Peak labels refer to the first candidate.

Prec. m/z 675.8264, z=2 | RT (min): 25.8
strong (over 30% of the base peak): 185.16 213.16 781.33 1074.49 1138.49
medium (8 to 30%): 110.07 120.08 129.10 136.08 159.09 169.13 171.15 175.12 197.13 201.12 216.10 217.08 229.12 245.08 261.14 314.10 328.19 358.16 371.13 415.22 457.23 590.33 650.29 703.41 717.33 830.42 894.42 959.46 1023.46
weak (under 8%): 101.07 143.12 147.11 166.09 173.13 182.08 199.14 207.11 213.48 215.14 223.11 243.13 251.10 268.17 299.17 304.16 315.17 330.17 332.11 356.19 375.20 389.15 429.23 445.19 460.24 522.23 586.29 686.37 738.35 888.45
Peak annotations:
101.07  Imm-Q
175.12  y1
185.16  a2
201.12  ID-CO internal
213.16  b2
215.14  EI-CO internal
217.08  DE-CO internal
229.12  ID internal
243.13  EI internal
245.08  DE internal
304.16  y2
328.19  b3
358.16  IDE internal
375.20  y3
429.23  a4
457.23  b4
522.23  y4
586.29  y5-CH4SO
650.29  y5
717.33  y6-CH4SO
781.33  y6
830.42  y7-CH4SO
894.42  y7
959.46  y8-CH4SO
1023.46  y8
1074.49  y9-CH4SO
1138.49  y9
Rank 1: VIDEIMQM[Oxidation]AER - very strong
Formula: C55H95N15O20S2; Error: +4.7 ppm; Share of listed intensity explained: 62%; Bond coverage: 9 of 10

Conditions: Source species: Legionella pneumophila. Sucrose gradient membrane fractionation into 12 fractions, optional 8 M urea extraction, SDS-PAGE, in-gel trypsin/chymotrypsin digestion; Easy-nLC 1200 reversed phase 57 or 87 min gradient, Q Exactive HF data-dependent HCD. Cleaved with trypsin. Ions fragmented via HCD.